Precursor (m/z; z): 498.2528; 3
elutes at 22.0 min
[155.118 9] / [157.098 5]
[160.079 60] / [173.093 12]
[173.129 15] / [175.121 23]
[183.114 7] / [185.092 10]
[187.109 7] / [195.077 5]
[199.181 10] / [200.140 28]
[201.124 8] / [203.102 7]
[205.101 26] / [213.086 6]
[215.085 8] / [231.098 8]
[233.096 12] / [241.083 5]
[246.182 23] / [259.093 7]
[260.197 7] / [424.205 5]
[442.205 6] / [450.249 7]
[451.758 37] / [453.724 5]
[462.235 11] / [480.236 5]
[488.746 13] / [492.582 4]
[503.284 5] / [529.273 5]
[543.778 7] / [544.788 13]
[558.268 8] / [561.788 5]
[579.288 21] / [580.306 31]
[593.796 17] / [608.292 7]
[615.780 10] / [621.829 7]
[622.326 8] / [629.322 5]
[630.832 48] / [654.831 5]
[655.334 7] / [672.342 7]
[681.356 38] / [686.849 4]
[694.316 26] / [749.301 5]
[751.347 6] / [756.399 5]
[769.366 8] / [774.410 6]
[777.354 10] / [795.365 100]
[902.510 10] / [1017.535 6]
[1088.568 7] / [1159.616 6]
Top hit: MTTAADKRDENLK 99%
Chemical formula: C60H105N19O23S; Calculated monoisotopic mass: 1491.7351 Da; Error: +1.0 ppm; Explained intensity: 35%; Protein's organism: Bombyx mori
Ions assigned: 205.10 is a2, 215.09 is b2-H2O, 233.10 is b2, 260.20 is y2, 451.76 is y7 2+, 492.58 is prec-NH3 3+, 503.28 is y4, 529.27 is internal KRDE, 544.79 is y9 2+, 580.31 is y10 2+, 621.83 is y11-H2O 2+, 622.33 is y11-NH3 2+, 630.83 is y11 2+, 672.34 is y12-H2O 2+, 681.36 is y12 2+, 756.40 is y6-H2O, 774.41 is y6, 902.51 is y7, 1017.54 is y8, 1088.57 is y9, 1159.62 is y10

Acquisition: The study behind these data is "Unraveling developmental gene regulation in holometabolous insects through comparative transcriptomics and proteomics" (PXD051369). Sample organism: Bombyx mori. Sample conditions: material: whole animal; time: pupa, day 3 post-pupation; stage: pupa. The sample was digested using trypsin. Instrument = Orbitrap Exploris 480; fragmentation = HCD.